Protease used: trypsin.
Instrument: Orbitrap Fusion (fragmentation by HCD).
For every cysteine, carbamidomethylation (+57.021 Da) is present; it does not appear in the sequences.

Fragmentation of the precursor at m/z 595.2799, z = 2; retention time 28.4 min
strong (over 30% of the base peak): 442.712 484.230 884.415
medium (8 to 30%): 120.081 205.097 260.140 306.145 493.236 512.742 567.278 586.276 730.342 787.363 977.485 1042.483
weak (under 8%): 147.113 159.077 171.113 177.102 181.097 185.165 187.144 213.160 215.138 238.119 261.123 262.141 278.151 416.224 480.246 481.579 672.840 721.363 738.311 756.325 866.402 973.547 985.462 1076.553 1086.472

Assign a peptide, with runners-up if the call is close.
{"FGTPGYSFADK": "99%"}

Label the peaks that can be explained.
mz,ion
120.081,imm F
147.113,y1
159.077,internal GT
177.102,a2
205.097,b2
262.141,y2
278.151,a3
306.145,b3
442.712,y8++
480.246,y4
484.230,y9-H2O++
493.236,y9++
512.742,y10-H2O++
567.278,y5
586.276,precursor-H2O++
730.342,y6
787.363,y7
866.402,y8-H2O
884.415,y8
985.462,y9
1042.483,y10

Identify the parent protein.
Peptidyl-prolyl cis-trans isomerase (cypB, A0A0D8FTG1), residues 167 to 177.

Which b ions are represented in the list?
b2 and b3.